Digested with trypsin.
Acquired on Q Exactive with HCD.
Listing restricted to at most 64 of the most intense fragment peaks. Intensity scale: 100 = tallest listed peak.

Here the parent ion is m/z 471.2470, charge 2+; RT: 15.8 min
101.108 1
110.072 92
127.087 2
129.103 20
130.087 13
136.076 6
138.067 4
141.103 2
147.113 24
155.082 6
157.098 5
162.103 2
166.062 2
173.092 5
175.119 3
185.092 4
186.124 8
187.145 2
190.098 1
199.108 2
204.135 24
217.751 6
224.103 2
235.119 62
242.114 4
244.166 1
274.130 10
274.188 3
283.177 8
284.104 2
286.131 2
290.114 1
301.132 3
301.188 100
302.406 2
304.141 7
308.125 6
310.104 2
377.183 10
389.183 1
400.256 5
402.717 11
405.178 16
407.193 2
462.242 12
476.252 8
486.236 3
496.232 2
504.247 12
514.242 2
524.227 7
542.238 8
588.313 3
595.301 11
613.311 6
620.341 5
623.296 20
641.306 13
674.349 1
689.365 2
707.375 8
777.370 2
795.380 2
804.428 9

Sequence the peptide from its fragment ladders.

With m/z 471.2470 and charge 2+, the precursor has a neutral mass of 940.479 Da.

y ions, from the C-terminus, starting at water plus a proton (19.018):
y1 147.113: +128.095 = K
y2 204.135: +57.022 = G
y3 301.188: +97.053 = P
y4 400.256: +99.068 = V
y6 620.341: +220.085 = possibly G + Y
y7 707.375: +87.034 = S
y8 804.428: +97.053 = P
Remainder from the last y ion to MH+: 137.06 = H

b series, N-terminal residue first, counted from a proton (1.007):
b2 235.119: +234.112 = possibly A + Y, or F + S, or H + P
b 542.238: +307.119 = possibly C(+57.02) + F
b 641.306: +99.068 = V
b 795.380: +154.074 = possibly G + P
Last b ion to MH+ minus water: 128.10 = K

Putting the steps together: HPS(220.085 Da)VPGK. This is not a full sequence.

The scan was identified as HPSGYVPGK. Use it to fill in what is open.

The gap of 220.085 is GY, calculated 220.085.
Total: 940.477 Da calculated, 940.479 Da from the precursor.

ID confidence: 0.99
Annotation: 147.113: y1; 204.135: y2; 301.188: y3; 400.256: y4; 620.341: y6; 707.375: y7; 804.428: y8; 402.717: y8++; 235.119: b2; 542.238: b5; 641.306: b6; 795.380: b8; 129.103: y1-H2O; 130.087: y1-NH3; 186.124: y2-H2O; 283.177: y3-H2O; 689.365: y7-H2O; 304.141: b3-H2O; 524.227: b5-H2O; 623.296: b6-H2O; 777.370: b8-H2O; 514.242: a5; 613.311: a6; 462.242: parent-H2O++; 127.087: int. PG-CO; 155.082: int. PG; 157.098: int. PS-CO; 185.092: int. PS; 224.103: int. PSG-H2O; 242.114: int. PSG; 290.114: int. SGY-H2O; 308.125: int. SGY; 405.178: int. PSGY; 407.193: int. SGYV; 504.247: int. PSGYV; 101.108: imm K; 110.072: imm H; 136.076: imm Y